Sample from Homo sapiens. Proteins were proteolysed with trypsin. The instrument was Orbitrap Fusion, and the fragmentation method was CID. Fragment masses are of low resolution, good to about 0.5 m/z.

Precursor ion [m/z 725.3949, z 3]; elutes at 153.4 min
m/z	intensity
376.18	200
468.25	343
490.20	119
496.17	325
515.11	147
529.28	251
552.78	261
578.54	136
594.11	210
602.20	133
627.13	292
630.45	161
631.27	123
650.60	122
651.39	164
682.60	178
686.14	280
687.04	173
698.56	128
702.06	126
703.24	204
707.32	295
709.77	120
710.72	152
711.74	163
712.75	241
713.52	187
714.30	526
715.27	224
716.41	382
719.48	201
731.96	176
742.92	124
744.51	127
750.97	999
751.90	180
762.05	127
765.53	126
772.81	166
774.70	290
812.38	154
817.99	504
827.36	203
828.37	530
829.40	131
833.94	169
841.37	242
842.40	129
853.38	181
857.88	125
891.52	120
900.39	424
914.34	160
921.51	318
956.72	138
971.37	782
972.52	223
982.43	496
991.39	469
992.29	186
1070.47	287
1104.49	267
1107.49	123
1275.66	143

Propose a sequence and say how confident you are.
1. (+229.16)-NLEELYLVGSLSHDISR (confident, 99%)

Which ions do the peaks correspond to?
490.20 = y4, 496.17 = b6^2+, 602.20 = b8^2+, 627.13 = y5, 714.30 = y6, 719.48 = prec-H2O^3+, 827.36 = y7, 828.37 = b5, 829.40 = b5 M+1, 833.94 = b13-H2O^2+, 891.52 = b14-H2O^2+, 900.39 = b14^2+, 914.34 = y8, 971.37 = y9, 972.52 = y9 M+1, 991.39 = b6, 992.29 = b6 M+1, 1070.47 = y10, 1104.49 = b7

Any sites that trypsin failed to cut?
Zero missed sites.

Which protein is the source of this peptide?
Volume-regulated anion channel subunit LRRC8C (LRRC8C, Q8TDW0), residues 515 to 531.